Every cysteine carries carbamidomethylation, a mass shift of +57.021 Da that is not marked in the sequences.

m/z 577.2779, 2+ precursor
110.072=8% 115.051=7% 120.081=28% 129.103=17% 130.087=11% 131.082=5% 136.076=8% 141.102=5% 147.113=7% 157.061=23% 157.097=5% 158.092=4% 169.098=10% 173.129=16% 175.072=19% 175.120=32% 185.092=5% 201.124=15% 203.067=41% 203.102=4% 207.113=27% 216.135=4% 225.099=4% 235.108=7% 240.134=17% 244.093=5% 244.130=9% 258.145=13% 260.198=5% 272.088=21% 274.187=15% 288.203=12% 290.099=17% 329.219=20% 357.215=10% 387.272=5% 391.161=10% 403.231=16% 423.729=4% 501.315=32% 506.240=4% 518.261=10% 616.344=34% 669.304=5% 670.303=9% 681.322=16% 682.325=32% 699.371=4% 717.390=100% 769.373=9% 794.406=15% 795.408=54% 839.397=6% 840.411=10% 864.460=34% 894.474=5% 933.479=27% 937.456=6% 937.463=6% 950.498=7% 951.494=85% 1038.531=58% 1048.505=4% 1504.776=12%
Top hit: SDSFTDNVLR
Conf.: high
PTMs: none
Calculated monoisotopic mass: 1152.5411 Da
Intensity explained: 50%
Bond coverage: 8 of 9
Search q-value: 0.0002
Order not shown by the fragments: S1-D2
Explained peaks: 120.081: Imm-F, 158.092: y1-17, 175.072: a2, 175.120: y1, 203.067: b2, 207.113: int. SF-28, 235.108: int. SF, 272.088: b3-18, 288.203: y2, 290.099: b3, 387.272: y3, 423.729: y7-18^2, 501.315: y4, 616.344: y5, 717.390: y6, 864.460: y7, 933.479: y8-18, 951.494: y8, 1048.505: y9-18

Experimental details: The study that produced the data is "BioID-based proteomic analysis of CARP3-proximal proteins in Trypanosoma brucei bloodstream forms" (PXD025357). The biological material was derived from Trypanosoma brucei. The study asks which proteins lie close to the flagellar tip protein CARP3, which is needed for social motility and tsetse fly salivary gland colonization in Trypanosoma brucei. The sample was digested using trypsin. The instrument in this experiment was Q Exactive. These are deconvoluted peaks, so an ion of higher charge, the precursor included, can appear at its 1+ m/z.